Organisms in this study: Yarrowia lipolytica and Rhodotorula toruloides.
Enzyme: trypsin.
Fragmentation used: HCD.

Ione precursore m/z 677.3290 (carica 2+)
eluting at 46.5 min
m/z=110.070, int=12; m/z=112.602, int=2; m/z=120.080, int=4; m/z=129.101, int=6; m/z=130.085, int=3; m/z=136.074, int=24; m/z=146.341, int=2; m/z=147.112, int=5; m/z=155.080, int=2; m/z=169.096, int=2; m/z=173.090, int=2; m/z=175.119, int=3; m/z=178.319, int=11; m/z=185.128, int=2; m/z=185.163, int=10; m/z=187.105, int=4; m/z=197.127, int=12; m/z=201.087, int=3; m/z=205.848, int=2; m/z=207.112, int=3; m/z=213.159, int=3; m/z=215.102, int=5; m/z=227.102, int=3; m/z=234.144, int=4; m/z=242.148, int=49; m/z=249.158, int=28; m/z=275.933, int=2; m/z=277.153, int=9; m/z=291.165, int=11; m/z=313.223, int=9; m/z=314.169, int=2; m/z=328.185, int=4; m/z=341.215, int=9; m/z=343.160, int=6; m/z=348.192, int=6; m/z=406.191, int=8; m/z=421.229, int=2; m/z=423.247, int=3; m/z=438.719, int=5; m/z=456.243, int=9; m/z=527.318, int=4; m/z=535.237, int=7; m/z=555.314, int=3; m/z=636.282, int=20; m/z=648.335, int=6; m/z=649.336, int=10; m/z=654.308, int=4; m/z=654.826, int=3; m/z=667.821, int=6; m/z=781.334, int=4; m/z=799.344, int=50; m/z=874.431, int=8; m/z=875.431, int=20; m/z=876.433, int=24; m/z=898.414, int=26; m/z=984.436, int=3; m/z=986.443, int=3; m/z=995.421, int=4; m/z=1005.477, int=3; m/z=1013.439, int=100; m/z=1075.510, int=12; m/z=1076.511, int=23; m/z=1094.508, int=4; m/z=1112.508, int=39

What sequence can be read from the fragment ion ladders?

The precursor's neutral mass is 1352.643 Da, given m/z 677.3290 and charge 2+.

The y series goes from the C-terminus, and its starting value is water plus a proton (19.018):
y1 147.112: +128.094 = K
y2 234.144: +87.032 = S
y3 291.165: +57.021 = G
y4 406.191: +115.026 = D
y5 535.237: +129.046 = E
y6 636.282: +101.045 = T
y7 799.344: +163.062 = Y
y8 898.414: +99.070 = V
y9 1013.439: +115.025 = D
y10 1112.508: +99.069 = V
Between the last y ion and the whole peptide (MH+): 241.14 = a gap consistent with L/I + Q

The b series goes from the N-terminus, and its starting value is a proton (1.007):
b 242.148: +241.141 = a gap consistent with L/I + Q
b 341.215: +99.067 = V
b 456.243: +115.028 = D
b 555.314: +99.071 = V

Sequence with mass gaps: [241.141]VDVYTEDGSK.

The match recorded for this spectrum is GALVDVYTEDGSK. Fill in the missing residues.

The gap of 241.141 is GAL, calculated 241.143.
Its calculated mass is 1352.646 Da, and the precursor gives 1352.643.

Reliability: confident
Identified fragments: 1013.439 = y(9); 799.344 = y(7); 242.148 = b(3); 1112.508 = y(10); 898.414 = y(8); 136.074 = Imm-Y; 636.282 = y(6); 291.165 = y(3); 185.163 = internal-LV-CO; 456.243 = b(5); 341.215 = b(4); 313.223 = a(4); 406.191 = y(4); 535.237 = y(5); 129.101 = y(1)-H2O; 215.102 = internal-VD; 147.112 = y(1); 781.334 = y(7)-H2O; 328.185 = internal-LVD; 527.318 = a(6); 234.144 = y(2); 187.105 = internal-VD-CO; 995.421 = y(9)-H2O; 1094.508 = y(10)-H2O; 213.159 = internal-LV; 555.314 = b(6); 130.085 = y(1)-NH3; 314.169 = internal-VDV; 185.128 = internal-AL